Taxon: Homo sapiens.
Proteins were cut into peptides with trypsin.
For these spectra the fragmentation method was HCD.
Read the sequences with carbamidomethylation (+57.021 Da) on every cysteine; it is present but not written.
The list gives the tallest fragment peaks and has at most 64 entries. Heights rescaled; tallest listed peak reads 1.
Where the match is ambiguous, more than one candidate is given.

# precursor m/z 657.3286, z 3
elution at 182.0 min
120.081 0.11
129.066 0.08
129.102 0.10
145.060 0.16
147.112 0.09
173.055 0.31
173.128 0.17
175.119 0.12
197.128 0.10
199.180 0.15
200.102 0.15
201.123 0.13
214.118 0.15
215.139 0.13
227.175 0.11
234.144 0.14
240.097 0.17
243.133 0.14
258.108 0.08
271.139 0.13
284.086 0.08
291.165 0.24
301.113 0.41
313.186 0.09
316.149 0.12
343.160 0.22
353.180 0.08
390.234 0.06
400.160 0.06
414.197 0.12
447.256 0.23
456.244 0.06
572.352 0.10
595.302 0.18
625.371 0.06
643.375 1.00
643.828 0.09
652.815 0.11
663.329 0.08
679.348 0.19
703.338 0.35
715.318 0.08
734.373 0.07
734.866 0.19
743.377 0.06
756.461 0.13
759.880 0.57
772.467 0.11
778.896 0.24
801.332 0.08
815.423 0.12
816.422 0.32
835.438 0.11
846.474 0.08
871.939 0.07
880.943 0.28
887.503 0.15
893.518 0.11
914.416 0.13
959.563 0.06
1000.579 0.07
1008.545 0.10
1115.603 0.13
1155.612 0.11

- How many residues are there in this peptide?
  The peptide is 18 residues long.

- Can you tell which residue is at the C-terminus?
  That is lysine (K).

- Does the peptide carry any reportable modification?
  Yes, list carbamylation on the N-terminus.

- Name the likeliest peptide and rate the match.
  (carb)-EQLAQAMFDHIPVGVGSK [0.99]

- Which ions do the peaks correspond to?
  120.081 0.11 imm. F
129.066 0.08 ?
129.102 0.10 y1-H2O
145.060 0.16 a1
147.112 0.09 y1
173.055 0.31 b1
173.128 0.17 ?
175.119 0.12 ?
197.128 0.10 internal PV
199.180 0.15 ?
200.102 0.15 internal AQ
201.123 0.13 ?
214.118 0.15 internal GVG
215.139 0.13 ?
227.175 0.11 ?
234.144 0.14 y2
240.097 0.17 ?
243.133 0.14 ?
258.108 0.08 ?
271.139 0.13 internal AQA
284.086 0.08 b2-NH3
291.165 0.24 y3
301.113 0.41 b2
313.186 0.09 y7-H2O++
316.149 0.12 ?
343.160 0.22 ?
353.180 0.08 ?
390.234 0.06 y4
400.160 0.06 internal FDH
414.197 0.12 b3
447.256 0.23 y5
456.244 0.06 ?
572.352 0.10 ?
595.302 0.18 ?
625.371 0.06 y7-H2O
643.375 1.00 y7
643.828 0.09 y12++
652.815 0.11 ?
663.329 0.08 ?
679.348 0.19 y13++
703.338 0.35 ?
715.318 0.08 ?
734.373 0.07 y14-H2O++
734.866 0.19 y14-NH3++
743.377 0.06 y14++
756.461 0.13 y8
759.880 0.57 ?
772.467 0.11 ?
778.896 0.24 y15++
801.332 0.08 ?
815.423 0.12 ?
816.422 0.32 ?
835.438 0.11 y16++
846.474 0.08 ?
871.939 0.07 ?
880.943 0.28 ?
887.503 0.15 ?
893.518 0.11 y9
914.416 0.13 ?
959.563 0.06 ?
1000.579 0.07 ?
1008.545 0.10 y10
1115.603 0.13 ?
1155.612 0.11 y11

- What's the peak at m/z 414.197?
  The identity of the m/z 414.197 peak is b3: the first 3 residues (EQL), charge 1+.

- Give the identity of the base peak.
  m/z 643.375: y7, the last 7 residues (PVGVGSK), charge 1+.

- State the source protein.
  RNA-splicing ligase RtcB homolog (RTCB, Q9Y3I0), residues 141 to 158.

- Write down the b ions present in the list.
  b1, b2 and b3.